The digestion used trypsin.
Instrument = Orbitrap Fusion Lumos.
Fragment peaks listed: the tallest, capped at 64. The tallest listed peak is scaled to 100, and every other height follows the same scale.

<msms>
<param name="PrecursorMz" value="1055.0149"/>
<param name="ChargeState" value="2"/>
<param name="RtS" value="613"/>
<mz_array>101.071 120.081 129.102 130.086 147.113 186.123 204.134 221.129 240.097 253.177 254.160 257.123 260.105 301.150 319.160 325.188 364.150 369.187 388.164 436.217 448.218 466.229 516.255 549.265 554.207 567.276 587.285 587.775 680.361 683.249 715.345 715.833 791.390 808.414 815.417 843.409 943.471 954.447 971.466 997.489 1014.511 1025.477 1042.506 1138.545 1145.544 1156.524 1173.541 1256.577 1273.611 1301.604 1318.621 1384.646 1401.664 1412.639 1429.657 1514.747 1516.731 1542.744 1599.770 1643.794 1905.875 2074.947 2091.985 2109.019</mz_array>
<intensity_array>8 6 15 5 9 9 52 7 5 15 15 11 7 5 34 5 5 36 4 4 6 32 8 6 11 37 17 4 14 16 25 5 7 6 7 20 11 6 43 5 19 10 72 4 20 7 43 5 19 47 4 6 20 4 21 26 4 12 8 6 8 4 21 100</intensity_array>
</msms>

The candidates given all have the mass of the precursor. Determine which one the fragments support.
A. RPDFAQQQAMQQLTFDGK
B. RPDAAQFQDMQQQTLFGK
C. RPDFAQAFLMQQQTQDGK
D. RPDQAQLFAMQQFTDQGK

Which one? A, RPDFAQQQAMQQLTFDGK. b and y ions matched to peaks: 21 for A, 5 for B, 9 for C and 5 for D.

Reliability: confident, 99%
Peak annotations:
mz,ion
2109.02,precursor
1042.51,b9
204.13,y2
1301.60,b11
1173.54,b10
971.47,b8
567.28,y5
369.19,b3
319.16,y3
466.23,y4
1514.75,a13
715.35,b6
1429.66,b12
843.41,b7
1401.66,a12
1145.54,a10
1014.51,a9
1273.61,a11
129.10,y1-H2O
254.16,b2
680.36,y6
1542.74,b13
943.47,a8
257.12,int QQ
1025.48,b9-NH3
147.11,y1
186.12,y2-H2O
101.07,imm(Q)
516.26,b4
1905.88,b16
815.42,a7
1156.52,b10-NH3
791.39,y7-NH3
260.11,int MQ
120.08,imm(F)
808.41,y7
549.27,y5-H2O
954.45,b8-NH3
448.22,y4-H2O
1643.79,b14
130.09,y1-NH3
301.15,y3-H2O
364.15,int TFD
388.16,int MQQ
1138.55,y10
1412.64,b12-NH3